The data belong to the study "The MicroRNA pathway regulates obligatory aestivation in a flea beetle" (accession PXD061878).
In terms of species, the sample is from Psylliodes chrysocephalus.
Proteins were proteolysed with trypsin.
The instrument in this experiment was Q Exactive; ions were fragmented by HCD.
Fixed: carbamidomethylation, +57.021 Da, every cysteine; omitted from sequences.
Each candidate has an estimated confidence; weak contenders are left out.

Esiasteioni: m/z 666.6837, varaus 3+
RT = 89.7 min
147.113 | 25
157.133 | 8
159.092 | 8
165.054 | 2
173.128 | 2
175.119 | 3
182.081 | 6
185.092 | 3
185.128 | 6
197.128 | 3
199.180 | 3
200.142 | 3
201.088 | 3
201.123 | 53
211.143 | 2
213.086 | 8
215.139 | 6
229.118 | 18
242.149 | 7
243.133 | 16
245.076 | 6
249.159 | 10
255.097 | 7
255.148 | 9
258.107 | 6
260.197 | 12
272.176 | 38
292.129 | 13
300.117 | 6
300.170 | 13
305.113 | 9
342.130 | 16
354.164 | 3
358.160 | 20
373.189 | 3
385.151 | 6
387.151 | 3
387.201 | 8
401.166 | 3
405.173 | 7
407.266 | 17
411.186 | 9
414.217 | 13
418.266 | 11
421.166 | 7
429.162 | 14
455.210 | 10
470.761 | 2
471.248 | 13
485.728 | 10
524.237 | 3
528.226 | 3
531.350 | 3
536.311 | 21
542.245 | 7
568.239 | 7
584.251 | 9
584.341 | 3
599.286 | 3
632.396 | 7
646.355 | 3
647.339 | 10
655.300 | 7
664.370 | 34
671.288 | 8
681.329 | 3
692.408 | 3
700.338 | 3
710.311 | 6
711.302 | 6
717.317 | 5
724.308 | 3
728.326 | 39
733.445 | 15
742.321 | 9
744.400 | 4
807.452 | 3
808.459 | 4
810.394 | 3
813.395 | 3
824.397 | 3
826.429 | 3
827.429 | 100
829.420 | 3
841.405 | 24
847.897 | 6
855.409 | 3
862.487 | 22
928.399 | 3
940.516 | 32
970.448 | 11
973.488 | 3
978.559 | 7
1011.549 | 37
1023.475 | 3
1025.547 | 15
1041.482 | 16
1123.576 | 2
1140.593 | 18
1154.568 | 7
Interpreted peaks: a2 = 201.123, y1 = 147.113, y8 = 862.487, b3 = 358.160, b2 = 229.118, y9 = 1025.547, y7 = 733.445, b4 = 471.248, y2 = 260.197, y4 = 418.266, y6 = 632.396, b7 = 826.429, y5 = 531.350
Hits:
1) DIELLQNFYETTLSALK - very high
Modified residues: none
Calculated monoisotopic mass: 1997.0357 Da
Precursor mass error: -3.2 ppm
Matched intensity: 21%
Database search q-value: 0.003
From protein: PCI domain-containing protein (PSYICH_LOCUS860, A0A9P0CEK0)
Location: 125-141
Precursor neutral mass: 1997.029 Da
Order not shown by the fragments: D1-I2, L5-N7, S14-A15